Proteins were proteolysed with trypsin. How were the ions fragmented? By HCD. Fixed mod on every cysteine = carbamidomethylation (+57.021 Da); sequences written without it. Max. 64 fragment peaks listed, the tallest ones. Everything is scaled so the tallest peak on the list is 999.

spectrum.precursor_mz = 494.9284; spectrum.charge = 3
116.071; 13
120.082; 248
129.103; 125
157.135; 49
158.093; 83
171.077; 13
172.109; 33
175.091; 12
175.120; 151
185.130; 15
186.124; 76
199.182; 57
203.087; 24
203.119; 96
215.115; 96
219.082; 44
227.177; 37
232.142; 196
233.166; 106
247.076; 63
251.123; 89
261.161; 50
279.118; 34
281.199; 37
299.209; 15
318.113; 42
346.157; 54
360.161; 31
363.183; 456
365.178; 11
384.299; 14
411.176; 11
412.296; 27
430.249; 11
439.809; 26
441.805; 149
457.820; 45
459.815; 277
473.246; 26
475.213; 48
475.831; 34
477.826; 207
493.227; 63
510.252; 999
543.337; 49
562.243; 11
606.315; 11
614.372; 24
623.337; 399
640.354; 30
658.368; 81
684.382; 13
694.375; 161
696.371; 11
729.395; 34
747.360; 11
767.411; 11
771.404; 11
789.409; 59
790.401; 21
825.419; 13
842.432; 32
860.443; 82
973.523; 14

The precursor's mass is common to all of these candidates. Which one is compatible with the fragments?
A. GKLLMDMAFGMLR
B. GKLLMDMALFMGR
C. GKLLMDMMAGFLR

B, sequence GKLLMDMALFMGR. Tally of matched b and y ions: 11 for A, 15 for B and 9 for C.

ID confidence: 0.98
Assigned peaks:
* 120.082 = Imm-F
* 157.135 = internal AL-CO
* 158.093 = y1-NH3
* 175.091 = internal MA-CO
* 175.120 = y1
* 185.130 = internal AL
* 186.124 = b2
* 199.182 = internal LL-CO
* 203.087 = internal MA
* 215.115 = y2-NH3
* 219.082 = internal MD-CO
* 227.177 = internal LL
* 232.142 = y2
* 233.166 = internal LF-CO
* 247.076 = internal MD
* 251.123 = internal FM-CO
* 261.161 = internal LF
* 279.118 = internal FM
* 281.199 = b3-H2O
* 299.209 = b3
* 318.113 = internal DMA
* 346.157 = y3-NH3
* 360.161 = internal LMD
* 363.183 = y3
* 384.299 = a4
* 412.296 = b4
* 473.246 = internal LLMD
* 493.227 = y4-NH3
* 510.252 = y4
* 543.337 = b5
* 606.315 = y5-NH3
* 623.337 = y5
* 640.354 = b6-H2O
* 658.368 = b6
* 694.375 = y6
* 771.404 = b7-H2O
* 789.409 = b7
* 825.419 = y7
* 842.432 = b8-H2O
* 860.443 = b8
* 973.523 = b9